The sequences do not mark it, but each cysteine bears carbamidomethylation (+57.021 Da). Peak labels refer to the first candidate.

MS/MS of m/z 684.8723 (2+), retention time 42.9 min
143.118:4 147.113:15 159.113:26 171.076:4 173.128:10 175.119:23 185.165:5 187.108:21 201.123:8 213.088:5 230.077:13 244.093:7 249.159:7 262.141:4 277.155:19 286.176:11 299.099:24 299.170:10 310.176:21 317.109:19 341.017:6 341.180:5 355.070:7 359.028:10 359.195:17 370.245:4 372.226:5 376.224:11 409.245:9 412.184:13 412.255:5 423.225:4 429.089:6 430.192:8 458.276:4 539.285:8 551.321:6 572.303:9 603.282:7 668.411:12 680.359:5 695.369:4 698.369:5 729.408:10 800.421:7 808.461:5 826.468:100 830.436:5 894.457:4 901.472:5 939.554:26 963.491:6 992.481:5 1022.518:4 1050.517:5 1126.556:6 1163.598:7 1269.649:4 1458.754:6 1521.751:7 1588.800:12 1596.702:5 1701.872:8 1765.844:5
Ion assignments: y1 +K = 147.113, y6 = 729.408, y7 +P = 826.468, y8 +L = 939.554, b2 +DN = 230.077, b3 +S = 317.109, b4 +I = 430.192, y7-H2O = 808.461, b3-H2O = 299.099, b4-H2O = 412.184, internal PPLD = 423.225, internal PPLDK = 551.321, internal PPLDKE = 680.359
Rank 1: DNSILPPLDKEK
Estimated confidence: very high
Mods: none
Molecular formula: C60H101N15O21
Monoisotopic mass: 1367.7296 Da
Explained intensity: 37%
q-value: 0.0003
Protein match: Tight junction protein 1 (TJP1, Q07157)
Taxon: Homo sapiens

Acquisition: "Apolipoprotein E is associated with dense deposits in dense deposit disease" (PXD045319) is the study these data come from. The specimen is from Homo sapiens. Sample conditions: material: laser-microdissected glomeruli (FFPE kidney biopsy); clinical group: dense deposit disease. Peptides were generated by digestion with trypsin.